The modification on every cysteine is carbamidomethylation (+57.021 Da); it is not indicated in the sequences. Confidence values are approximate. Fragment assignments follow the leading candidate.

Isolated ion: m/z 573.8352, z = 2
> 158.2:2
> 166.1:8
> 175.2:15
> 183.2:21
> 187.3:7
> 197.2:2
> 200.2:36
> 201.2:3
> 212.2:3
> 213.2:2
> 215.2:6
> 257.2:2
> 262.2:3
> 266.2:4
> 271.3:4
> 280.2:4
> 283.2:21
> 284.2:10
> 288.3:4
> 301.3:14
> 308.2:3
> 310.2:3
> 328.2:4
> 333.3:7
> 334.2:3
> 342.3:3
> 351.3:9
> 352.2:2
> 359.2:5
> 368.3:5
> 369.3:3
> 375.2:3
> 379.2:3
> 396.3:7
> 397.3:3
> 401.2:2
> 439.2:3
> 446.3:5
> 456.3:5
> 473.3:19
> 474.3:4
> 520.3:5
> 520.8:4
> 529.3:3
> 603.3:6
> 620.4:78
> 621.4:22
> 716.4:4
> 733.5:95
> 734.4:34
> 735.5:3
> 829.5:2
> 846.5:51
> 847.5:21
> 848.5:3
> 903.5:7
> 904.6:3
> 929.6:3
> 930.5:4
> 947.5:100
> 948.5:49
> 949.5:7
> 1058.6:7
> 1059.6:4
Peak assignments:
- 175.2: y1
- 288.3: y2
- 359.2: y3
- 473.3: y4
- 620.4: y5
- 733.5: y6
- 846.5: y7
- 947.5: y8
- 200.2: b2
- 301.3: b3
- 158.2: y1-NH3
- 271.3: y2-NH3
- 342.3: y3-NH3
- 456.3: y4-NH3
- 603.3: y5-NH3
- 929.6: y8-H2O
- 183.2: b2-NH3
- 283.2: b3-H2O
- 396.3: b4-H2O
- 474.3: y4 M+1
- 621.4: y5 M+1
- 734.4: y6 M+1
- 847.5: y7 M+1
- 948.5: y8 M+1
Matches:
1) AQTLLFNALR 99%
Modifications: none
Molecular formula: C52H87N15O14
Calculated monoisotopic mass: 1145.6557 Da
Precursor mass error: +0.1 ppm
Cleavages seen: 8 of 9
Protein's organism: Trichodesmium erythraeum
Measured neutral mass: 1145.656 Da
Residues the ladder does not order: A1-Q2

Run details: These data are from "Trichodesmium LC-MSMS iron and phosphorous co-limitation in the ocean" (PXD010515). Species sampled: Trichodesmium erythraeum IMS101. Proteins extracted, embedded in polyacrylamide tube gel, reduced, alkylated, trypsin digested, peptides extracted; label-free LC-MS/MS on Orbitrap Fusion. Sample details: strain: IMS101. enzyme=trypsin. Mass spectrometer: Orbitrap Fusion. Fragments were measured at unit resolution, so match them within 0.5 m/z.